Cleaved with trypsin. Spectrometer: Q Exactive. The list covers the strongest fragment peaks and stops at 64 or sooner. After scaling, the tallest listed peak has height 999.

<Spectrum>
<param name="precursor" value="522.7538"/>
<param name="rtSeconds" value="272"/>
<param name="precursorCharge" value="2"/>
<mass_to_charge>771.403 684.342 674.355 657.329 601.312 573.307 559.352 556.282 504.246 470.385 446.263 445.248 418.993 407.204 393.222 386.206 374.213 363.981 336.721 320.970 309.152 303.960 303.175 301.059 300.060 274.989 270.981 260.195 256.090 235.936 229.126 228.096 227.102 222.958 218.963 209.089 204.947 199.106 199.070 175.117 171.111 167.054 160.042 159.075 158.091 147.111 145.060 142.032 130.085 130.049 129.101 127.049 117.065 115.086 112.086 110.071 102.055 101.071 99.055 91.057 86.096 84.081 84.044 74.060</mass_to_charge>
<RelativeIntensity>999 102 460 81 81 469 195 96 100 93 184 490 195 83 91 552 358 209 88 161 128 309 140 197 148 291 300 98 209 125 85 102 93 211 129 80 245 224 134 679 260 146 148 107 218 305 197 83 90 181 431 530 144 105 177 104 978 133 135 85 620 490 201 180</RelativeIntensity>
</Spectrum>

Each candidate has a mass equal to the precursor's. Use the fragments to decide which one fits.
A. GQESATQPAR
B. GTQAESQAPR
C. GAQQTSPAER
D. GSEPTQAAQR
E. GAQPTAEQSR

Result: D, GSEPTQAAQR. b and y ions matched to peaks: 1 for A, 2 for B, 1 for C, 9 for D and 1 for E.

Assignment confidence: secure
Ion assignments: 175.12 = y1 +R, 303.18 = y2 +Q, 374.21 = y3 +A, 445.25 = y4 +A, 573.31 = y5 +Q, 674.36 = y6 +T, 771.40 = y7 +P, 386.21 = y7++, 145.06 = b2 +GS, 158.09 = y1-NH3, 556.28 = y5-NH3, 657.33 = y6-NH3, 127.05 = b2-H2O, 256.09 = b3-H2O, 117.07 = a2, 74.06 = imm(T), 84.04 = imm(E-H2O), 101.07 = imm(Q), 102.06 = imm(E), 112.09 = imm(R-NH3)